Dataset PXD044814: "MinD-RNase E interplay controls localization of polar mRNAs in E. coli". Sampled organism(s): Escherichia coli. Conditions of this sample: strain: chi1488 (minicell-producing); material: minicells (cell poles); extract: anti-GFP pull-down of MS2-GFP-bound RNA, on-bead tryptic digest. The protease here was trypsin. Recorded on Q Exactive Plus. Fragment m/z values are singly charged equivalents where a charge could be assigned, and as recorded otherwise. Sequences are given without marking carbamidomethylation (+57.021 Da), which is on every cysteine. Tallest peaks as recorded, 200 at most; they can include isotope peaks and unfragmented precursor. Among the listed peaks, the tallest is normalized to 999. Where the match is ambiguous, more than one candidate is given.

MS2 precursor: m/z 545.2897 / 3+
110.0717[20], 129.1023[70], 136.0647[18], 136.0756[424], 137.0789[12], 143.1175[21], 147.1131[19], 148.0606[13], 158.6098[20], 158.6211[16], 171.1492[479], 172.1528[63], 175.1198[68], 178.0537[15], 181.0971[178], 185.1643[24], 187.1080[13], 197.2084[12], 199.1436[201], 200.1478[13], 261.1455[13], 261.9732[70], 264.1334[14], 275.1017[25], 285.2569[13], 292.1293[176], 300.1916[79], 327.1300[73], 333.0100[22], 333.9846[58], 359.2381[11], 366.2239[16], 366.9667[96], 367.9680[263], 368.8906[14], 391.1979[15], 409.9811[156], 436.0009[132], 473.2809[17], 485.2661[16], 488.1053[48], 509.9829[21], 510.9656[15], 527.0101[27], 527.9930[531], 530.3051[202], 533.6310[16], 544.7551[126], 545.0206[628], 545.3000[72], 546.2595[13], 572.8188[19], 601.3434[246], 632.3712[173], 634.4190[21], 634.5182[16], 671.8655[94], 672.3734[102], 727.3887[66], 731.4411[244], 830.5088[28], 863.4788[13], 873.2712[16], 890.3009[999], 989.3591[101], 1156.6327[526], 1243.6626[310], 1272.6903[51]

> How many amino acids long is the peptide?
14 residues long.

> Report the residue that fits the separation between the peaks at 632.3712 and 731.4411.
Difference 99.0699, in line with valine (V) (residue mass 99.0684).

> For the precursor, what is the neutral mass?
Evaluating 3 × (m/z − 1.00728) gives 1632.847 Da.

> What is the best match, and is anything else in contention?
YQVSPNDVVSIREK
Confidence: 99%
Close rivals: -

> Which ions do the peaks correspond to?
1156.6327 (y10), 136.0756 (imm Y), 1243.6626 (y11), 731.4411 (y6), 292.1293 (b2), 632.3712 (y5), 672.3734 (y12^2 M+1), 671.8655 (y12^2), 300.1916 (VSI internal), 327.1300 (PND internal), 129.1023 (y1-18), 727.3887 (y13-17^2), 830.5088 (y7), 275.1017 (b2-17), 147.1131 (y1), 366.2239 (y6^2), 391.1979 (b3), 264.1334 (a2), 137.0789 (imm Y M+1)

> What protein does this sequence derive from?
Small ribosomal subunit protein uS4 (rpsD, P0A7W0), residues 135 to 148.

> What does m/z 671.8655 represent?
What appears at m/z 671.8655 is y12^2, namely the last 12 residues (VSPNDVVSIREK), charge 2+.